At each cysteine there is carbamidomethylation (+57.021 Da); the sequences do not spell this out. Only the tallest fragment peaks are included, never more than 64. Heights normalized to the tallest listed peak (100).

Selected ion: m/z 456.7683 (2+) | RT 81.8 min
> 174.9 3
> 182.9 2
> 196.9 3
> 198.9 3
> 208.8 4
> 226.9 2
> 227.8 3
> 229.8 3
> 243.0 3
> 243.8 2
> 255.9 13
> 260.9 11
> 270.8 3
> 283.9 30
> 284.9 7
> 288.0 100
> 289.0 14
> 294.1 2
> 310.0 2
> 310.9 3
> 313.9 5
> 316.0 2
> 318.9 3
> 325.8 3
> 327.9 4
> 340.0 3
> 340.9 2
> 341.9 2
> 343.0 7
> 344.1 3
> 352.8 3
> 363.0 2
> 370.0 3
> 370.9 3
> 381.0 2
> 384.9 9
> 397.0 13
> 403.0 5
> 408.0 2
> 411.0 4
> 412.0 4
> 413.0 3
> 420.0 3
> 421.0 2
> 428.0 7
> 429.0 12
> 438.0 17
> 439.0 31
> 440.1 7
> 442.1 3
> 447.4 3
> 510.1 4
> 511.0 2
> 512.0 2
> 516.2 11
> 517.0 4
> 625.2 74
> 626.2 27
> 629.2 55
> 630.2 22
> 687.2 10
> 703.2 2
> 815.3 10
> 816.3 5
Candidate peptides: {"PWLLDLR": "uncertain, 50%", "PWLIDLR": "uncertain, 50%"}
The sequence fits with Ile and with Leu.
Observed mass: 911.522 Da
Peak identities (top candidate): 288.0 = y2+; 625.2 = b5+; 629.2 = y5+; 283.9 = b2+; 626.2 = b5+ isotope; 630.2 = y5+ isotope; 255.9 = a2+; 397.0 = b3+; 516.2 = y4+; 815.3 = y6+; 816.3 = y6+ isotope; 403.0 = y3+; 510.1 = b4+; 517.0 = y4+ isotope; 174.9 = y1+

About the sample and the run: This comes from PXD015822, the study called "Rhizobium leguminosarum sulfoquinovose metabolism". Sampled organism(s): Rhizobium cf. leguminosarum. Recorded for this sample: material: whole cell lysate; treatment: sulfoquinovose. The proteins were cleaved with trypsin. Fragmentation by CID; spectra measured on LTQ Orbitrap Elite. Expect fragment mass errors of up to 0.5 m/z.